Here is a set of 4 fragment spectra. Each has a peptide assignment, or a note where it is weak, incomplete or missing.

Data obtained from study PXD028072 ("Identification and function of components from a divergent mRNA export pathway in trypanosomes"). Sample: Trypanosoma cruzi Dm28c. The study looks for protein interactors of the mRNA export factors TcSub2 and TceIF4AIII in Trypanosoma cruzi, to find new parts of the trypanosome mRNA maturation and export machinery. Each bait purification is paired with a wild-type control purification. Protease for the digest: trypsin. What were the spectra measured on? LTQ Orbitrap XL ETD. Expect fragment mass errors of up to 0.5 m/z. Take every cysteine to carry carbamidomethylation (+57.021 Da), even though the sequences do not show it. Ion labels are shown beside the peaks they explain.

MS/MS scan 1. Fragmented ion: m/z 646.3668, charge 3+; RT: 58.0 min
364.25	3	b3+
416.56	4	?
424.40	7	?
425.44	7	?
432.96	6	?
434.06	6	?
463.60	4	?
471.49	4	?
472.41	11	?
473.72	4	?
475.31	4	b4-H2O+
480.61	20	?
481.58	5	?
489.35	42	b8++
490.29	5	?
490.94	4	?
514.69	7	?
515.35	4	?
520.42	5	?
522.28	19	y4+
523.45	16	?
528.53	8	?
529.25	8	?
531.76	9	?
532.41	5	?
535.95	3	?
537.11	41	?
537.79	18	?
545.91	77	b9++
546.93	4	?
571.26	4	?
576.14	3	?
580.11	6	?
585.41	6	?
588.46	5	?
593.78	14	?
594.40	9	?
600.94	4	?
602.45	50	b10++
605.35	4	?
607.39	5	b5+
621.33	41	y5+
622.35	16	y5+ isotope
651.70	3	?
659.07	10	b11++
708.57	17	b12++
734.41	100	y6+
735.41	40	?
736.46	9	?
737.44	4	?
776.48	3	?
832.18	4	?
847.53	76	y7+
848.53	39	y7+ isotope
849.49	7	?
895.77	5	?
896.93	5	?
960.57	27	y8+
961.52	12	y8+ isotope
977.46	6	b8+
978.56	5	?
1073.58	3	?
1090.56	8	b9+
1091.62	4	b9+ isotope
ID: ILHENQNQLILVFVEK
Match confidence: low
Runners-up: LLHENQNQLILVFVEK - low
Measured neutral mass: 1936.079 Da

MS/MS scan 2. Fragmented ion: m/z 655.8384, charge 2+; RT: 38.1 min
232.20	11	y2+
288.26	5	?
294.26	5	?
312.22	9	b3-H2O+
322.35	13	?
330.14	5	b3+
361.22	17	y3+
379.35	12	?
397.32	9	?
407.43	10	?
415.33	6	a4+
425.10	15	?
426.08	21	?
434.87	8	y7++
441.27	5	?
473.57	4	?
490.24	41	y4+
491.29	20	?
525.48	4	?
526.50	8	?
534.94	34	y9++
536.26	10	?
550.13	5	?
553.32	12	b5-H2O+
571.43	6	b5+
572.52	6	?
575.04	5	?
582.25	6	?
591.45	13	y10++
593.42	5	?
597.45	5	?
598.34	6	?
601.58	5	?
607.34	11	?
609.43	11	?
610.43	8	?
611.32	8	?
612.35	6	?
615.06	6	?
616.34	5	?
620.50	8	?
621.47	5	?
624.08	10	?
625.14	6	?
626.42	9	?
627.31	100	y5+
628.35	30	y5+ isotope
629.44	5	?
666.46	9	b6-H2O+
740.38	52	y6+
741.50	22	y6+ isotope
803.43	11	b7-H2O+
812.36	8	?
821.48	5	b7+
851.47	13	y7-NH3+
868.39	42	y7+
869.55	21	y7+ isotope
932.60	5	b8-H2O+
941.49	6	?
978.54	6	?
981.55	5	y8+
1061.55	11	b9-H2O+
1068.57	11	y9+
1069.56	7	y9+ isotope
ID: ELSIQIHEEGR
Match confidence: very high
Measured neutral mass: 1309.662 Da

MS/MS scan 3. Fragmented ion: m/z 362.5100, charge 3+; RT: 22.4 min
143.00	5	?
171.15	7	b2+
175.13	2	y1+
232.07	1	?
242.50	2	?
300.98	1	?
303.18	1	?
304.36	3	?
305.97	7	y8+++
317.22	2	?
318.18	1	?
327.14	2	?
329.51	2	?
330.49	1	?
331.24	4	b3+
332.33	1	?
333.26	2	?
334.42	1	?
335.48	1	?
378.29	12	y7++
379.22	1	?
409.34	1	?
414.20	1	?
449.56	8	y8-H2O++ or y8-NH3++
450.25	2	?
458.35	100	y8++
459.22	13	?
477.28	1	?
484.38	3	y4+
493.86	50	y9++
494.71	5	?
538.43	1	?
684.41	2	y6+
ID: VACASIHGDR
Match confidence: very high
Measured neutral mass: 1084.508 Da

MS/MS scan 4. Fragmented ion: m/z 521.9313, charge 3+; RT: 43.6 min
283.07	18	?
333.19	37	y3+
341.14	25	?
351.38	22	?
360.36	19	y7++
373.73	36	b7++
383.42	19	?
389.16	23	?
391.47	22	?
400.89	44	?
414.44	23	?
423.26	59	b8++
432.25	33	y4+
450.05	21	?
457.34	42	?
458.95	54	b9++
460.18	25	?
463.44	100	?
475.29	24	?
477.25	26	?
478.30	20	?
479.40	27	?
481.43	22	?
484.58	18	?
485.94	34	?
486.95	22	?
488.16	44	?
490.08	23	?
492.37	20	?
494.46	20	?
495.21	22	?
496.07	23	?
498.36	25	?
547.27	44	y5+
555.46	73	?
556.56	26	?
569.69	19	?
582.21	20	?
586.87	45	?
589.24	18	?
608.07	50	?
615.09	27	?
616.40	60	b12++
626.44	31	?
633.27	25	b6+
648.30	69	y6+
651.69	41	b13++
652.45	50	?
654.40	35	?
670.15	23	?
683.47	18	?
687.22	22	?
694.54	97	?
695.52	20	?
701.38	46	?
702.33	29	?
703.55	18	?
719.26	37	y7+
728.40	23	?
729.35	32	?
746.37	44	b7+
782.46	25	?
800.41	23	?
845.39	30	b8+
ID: SASCQVLVATDVASR
Match confidence: very high
Measured neutral mass: 1562.772 Da